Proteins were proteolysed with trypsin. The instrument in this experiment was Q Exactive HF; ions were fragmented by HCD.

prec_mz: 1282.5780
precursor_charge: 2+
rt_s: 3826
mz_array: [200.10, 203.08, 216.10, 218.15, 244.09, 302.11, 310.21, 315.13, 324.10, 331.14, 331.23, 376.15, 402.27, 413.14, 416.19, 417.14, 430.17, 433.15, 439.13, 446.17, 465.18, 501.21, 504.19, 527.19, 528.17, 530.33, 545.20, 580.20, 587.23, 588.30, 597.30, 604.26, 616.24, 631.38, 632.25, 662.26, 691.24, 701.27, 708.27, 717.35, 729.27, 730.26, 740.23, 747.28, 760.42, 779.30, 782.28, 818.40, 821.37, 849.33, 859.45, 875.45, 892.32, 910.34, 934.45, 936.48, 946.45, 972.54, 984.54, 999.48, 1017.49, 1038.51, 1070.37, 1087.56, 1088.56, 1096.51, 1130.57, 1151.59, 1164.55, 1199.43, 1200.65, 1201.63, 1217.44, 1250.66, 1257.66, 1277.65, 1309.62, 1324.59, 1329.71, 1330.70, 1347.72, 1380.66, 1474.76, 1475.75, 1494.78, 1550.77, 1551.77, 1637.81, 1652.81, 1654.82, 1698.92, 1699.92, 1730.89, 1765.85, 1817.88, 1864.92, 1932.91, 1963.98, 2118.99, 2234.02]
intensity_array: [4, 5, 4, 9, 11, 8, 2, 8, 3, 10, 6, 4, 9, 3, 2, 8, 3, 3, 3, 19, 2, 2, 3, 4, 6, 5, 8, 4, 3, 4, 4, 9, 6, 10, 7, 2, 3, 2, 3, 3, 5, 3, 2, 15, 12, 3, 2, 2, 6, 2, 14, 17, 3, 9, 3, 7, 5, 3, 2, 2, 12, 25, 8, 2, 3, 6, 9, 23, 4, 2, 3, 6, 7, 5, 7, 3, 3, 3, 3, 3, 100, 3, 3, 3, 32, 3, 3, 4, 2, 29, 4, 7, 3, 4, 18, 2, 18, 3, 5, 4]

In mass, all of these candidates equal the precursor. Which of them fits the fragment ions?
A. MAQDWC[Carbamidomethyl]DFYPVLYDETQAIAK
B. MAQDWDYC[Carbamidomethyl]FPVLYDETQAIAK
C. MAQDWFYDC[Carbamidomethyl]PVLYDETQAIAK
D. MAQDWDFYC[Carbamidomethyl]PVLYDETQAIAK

Pick B, MAQDWDYC[Carbamidomethyl]FPVLYDETQAIAK. The b and y ions that match come to 19 for A, 25 for B, 20 for C and 21 for D.

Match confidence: 0.99
Ions assigned:
218.15  y2+
331.23  y3+
402.27  y4+
530.33  y5+
631.38  y6+
760.42  y7+
875.45  y8+
1038.51  y9+
1151.59  y10+
1250.66  y11+
1347.72  y12+
1494.78  y13+
1654.82  y14+
1817.88  y15+
1932.91  y16+
2118.99  y17+
2234.02  y18+
203.08  b2+
331.14  b3+
446.17  b4+
632.25  b5+
747.28  b6+
910.34  b7+
1070.37  b8+
1217.44  b9+
1329.71  y12-H2O+
729.27  b6-H2O+
730.26  b6-NH3+
892.32  b7-H2O+
1199.43  b9-H2O+
604.26  a5+
200.10  internal AQ
216.10  internal QD-CO
244.09  internal QD
302.11  internal DW
310.21  internal PVL
315.13  internal AQD
324.10  internal YC[Carbamidomethyl]
417.14  internal DWD
430.17  internal QDW
439.13  internal DYC[Carbamidomethyl]
465.18  internal WDY
501.21  internal AQDW
545.20  internal QDWD
580.20  internal DWDY
588.30  internal PVLYD
717.35  internal PVLYDE
1330.70  y12-H2O+ 13C